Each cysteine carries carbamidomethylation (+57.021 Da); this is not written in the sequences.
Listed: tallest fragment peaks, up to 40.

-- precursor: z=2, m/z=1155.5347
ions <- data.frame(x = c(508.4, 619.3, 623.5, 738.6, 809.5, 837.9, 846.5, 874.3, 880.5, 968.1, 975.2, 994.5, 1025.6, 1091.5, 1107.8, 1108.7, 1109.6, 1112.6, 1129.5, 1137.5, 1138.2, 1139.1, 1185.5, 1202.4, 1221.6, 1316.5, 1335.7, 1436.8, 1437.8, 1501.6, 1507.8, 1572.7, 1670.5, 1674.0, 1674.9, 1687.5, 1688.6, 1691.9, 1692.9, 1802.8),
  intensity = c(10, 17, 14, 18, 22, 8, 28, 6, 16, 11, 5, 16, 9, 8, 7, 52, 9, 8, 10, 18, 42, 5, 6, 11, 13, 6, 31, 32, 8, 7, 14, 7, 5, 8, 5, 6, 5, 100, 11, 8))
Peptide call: MEDNEPSATNINNAADDTILR(+6), probability 0.99
Mass error: +0.5 ppm
Backbone bonds with an ion: 14 of 20
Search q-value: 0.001
Protein's organism: Saccharomyces cerevisiae
Explained peaks: 508.4 y(4), 623.5 y(5), 738.6 y(6), 809.5 y(7), 880.5 y(8), 994.5 y(9), 1108.7 y(10), 1221.6 y(11), 1335.7 y(12), 1436.8 y(13), 1507.8 y(14), 1691.9 y(16), 846.5 y(16)++, 968.1 y(18)++, 1025.6 y(19)++, 619.3 b(5), 874.3 b(8), 1202.4 b(11), 1316.5 b(12), 1501.6 b(14), 1572.7 b(15), 1802.8 b(17), 1091.5 y(10)-NH3, 1185.5 b(11)-NH3, 1109.6 y(10) iso1, 1437.8 y(13) iso1, 1692.9 y(16) iso1

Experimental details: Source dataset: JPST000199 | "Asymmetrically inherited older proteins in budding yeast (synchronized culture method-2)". In terms of species, the sample is from Saccharomyces cerevisiae. Sample details: run type: fraction series; material: mother cells; time: one synchronized cell cycle from virgin G1 cells; fraction: 1. Digestion of the proteins employed trypsin. Acquisition was done on LTQ Orbitrap. Fragment tolerance: 0.5 m/z.